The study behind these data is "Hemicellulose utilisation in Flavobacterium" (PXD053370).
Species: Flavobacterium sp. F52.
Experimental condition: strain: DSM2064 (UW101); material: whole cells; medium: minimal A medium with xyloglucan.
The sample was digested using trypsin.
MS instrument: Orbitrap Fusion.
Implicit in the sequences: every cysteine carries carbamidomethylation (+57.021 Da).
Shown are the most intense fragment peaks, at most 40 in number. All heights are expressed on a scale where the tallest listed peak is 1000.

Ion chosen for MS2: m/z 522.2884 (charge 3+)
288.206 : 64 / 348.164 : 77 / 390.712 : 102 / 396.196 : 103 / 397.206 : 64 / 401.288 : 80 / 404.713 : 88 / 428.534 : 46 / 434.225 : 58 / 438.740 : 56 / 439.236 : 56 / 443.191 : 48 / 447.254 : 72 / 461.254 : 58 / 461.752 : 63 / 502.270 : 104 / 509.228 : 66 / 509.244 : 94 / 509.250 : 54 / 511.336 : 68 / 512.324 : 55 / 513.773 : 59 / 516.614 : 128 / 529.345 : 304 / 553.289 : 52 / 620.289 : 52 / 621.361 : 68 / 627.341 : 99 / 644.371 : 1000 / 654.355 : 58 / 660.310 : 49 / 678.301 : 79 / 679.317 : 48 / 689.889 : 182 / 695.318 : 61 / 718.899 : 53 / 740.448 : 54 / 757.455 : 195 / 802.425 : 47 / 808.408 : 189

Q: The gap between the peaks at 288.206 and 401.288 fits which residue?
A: Gap: 113.082 | Match: leucine or isoleucine (L/I) | Residue mass: 113.084

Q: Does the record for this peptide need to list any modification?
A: Modifications to report: none.

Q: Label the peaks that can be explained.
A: {"288.206": "y2 +LR", "401.288": "y3 +L", "529.345": "y4 +Q", "644.371": "y5 +D", "757.455": "y6 +I", "621.361": "y10^2", "689.889": "y11^2 +H", "695.318": "b5", "348.164": "b5^2", "808.408": "b6 +L", "404.713": "b6^2", "461.254": "b7^2 +I", "511.336": "y4-18", "512.324": "y4-17", "627.341": "y5-17", "434.225": "b3-18", "678.301": "b5-17", "396.196": "b6-17^2", "516.614": "prec-17^3", "509.244": "int. HKQD", "461.752": "b7^2 iso1"}

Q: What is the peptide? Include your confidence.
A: WHKQDLIDQLLR - 0.99

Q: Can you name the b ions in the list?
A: b5, b6 and b7.

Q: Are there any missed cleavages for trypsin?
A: 1, located after K3.